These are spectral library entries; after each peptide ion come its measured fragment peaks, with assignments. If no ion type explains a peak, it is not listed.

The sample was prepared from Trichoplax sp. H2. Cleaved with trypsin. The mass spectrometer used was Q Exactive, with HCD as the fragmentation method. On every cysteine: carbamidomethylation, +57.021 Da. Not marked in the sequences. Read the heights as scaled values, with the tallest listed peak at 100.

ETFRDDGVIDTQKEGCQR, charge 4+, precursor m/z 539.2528
175.119/46.6 y1,
185.165/25.4 int. VI-28,
189.087/7.0 int. DT-28,
199.071/7.3 int. DT-18,
201.123/13.4 int. ID-28,
213.086/9.2 b2-18,
213.160/5.5 int. VI,
217.081/8.6 int. DT,
229.117/10.9 int. ID,
230.113/13.6 int. TQ,
303.176/7.0 y2,
389.187/12.5 y6^2,
444.210/7.1 y7-18^2,
444.707/8.2 y7-17^2,
503.742/60.4 y8^2,
516.255/8.7 b4-18,
520.227/62.1 y4,
552.249/25.0 y9-18^2,
552.742/11.1 y9-17^2,
561.253/97.5 y9^2,
608.785/7.6 y10-18^2,
617.796/66.7 y10^2,
641.970/7.2 y16^3,
649.270/73.5 y5,
746.307/24.1 b6-18,
777.364/36.9 y6,
803.330/100.0 b7-18,
821.346/13.7 b7,
902.400/62.5 b8-18,
905.425/7.5 y7
Confidence in the match: 99%